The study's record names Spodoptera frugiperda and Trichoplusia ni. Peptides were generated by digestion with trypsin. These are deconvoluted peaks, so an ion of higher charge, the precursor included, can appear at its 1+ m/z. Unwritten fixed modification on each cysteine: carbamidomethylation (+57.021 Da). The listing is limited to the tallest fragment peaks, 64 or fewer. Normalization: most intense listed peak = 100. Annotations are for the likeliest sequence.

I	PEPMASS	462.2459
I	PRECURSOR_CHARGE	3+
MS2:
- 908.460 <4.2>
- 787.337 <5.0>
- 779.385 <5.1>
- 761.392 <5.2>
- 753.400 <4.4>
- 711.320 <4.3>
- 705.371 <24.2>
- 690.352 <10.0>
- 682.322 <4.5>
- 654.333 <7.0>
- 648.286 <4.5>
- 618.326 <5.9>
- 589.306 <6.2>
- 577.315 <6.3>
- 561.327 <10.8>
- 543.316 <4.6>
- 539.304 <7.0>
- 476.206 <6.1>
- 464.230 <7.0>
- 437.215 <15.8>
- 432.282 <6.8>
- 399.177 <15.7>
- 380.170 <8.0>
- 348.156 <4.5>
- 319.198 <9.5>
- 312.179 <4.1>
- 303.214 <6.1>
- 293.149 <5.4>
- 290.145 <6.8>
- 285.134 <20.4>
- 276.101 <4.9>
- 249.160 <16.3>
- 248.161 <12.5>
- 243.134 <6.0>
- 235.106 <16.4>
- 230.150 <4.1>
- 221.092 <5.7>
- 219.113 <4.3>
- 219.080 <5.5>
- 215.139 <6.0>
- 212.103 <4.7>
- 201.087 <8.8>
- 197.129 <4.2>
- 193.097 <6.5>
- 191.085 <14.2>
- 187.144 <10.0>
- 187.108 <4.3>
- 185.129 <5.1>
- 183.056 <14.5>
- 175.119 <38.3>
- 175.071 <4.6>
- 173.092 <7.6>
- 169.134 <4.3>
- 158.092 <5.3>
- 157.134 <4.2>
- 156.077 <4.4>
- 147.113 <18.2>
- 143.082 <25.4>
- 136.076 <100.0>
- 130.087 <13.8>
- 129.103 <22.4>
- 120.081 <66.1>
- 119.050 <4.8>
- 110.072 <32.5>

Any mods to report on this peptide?
Modifications to report: none.

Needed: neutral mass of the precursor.
It is 1383.716 Da, since (m/z − 1.00728) × 3 gives that value.

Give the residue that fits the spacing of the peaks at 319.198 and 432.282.
Here the gap is 113.084, a match for leucine or isoleucine (L/I) with its residue mass of 113.084.

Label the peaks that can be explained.
110.072,immonium H
120.081,immonium F
129.103,y1-H2O
130.087,y1-NH3
147.113,y1
191.085,b3-H2O++
230.150,y2-H2O
248.161,y2
285.134,b2
319.198,y3
399.177,b3
432.282,y4
543.316,y5-H2O
561.327,y5
711.320,b6

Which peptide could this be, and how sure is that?
FHNPNTLELATK, secure

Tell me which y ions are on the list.
y1, y2, y3, y4 and y5.

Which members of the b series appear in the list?
b2, b3 and b6.